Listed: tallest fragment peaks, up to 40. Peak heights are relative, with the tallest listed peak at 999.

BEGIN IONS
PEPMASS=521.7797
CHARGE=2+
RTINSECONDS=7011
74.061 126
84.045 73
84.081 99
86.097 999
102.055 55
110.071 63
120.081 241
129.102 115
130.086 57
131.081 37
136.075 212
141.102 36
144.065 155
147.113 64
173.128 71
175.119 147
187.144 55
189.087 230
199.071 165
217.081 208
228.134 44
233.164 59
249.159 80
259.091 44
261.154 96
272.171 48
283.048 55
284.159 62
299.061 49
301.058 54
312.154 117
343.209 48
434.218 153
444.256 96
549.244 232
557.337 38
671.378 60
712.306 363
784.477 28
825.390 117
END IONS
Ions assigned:
175.119: y1 +R
272.171: y2 +P
343.209: y3 +A
444.256: y4 +T
557.337: y5 +L
671.378: y6 +N
784.477: y7 +L
259.091: b2 +EE
102.055: a1
74.061: immonium T
84.045: immonium E-H2O
86.097: immonium L/I
What it could be: {"EELNLTAPR": 0.99}
Modifications: none; Chemical formula: C44H75N13O16; Bond coverage: 7 of 8; Residues whose order the peaks leave open: none
Apparently also in the isolation window: DTLYDC(cam)VR/2 at m/z 521.24, with b2 217.081, y3 434.218, y4 549.244, y5 712.306, y6 825.390

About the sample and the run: Sampled organism(s): Trichoplax sp. H2. Recorded for this sample: material: whole animals. Cleavage enzyme: trypsin. Mass spectrometer: Q Exactive. Fragmentation method: HCD.